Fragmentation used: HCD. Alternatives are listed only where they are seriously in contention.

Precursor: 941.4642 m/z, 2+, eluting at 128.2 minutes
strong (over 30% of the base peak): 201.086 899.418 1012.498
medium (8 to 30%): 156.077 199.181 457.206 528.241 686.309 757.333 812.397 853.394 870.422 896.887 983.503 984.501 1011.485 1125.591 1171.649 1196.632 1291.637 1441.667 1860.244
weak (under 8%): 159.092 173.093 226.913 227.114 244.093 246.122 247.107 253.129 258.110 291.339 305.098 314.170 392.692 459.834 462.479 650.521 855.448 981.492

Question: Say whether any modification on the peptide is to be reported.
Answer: No, there is none to report.

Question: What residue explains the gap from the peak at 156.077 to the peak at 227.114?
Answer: The observed gap, 71.037, agrees with the residue mass of alanine (A), 71.037.

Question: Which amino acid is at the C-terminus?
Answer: Histidine (H)

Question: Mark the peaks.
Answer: 156.08 -> y1 +H | 227.11 -> y2 +A | 457.21 -> y4 +TE | 528.24 -> y5 +A | 812.40 -> y8 +GNL | 899.42 -> y9 +S | 1012.50 -> y10 +I | 1125.59 -> y11 +L | 1196.63 -> y12 +A | 201.09 -> b2 +AE | 314.17 -> b3 +L | 686.31 -> b6 +DQE | 757.33 -> b7 +A | 870.42 -> b8 +L | 983.50 -> b9 +I | 853.39 -> b8-NH3 | 173.09 -> a2 | 244.09 -> int(DQ) | 258.11 -> int(QE) | 984.50 -> b9 iso1

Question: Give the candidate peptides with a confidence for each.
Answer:
  AELDQEALISGNLATEAH (0.99)

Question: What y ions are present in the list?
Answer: y1, y2, y4, y5, y8, y9, y10, y11 and y12.

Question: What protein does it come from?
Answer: Dedicator of cytokinesis protein 8 (DOCK8, Q8NF50), residues 1417 to 1434.

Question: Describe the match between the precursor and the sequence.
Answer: The calculated value is m/z 941.4631, and the resulting error is +1.2 ppm.

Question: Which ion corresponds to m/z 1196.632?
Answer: m/z 1196.632 represents y12, namely the last 12 residues (ALISGNLATEAH), charge 1+.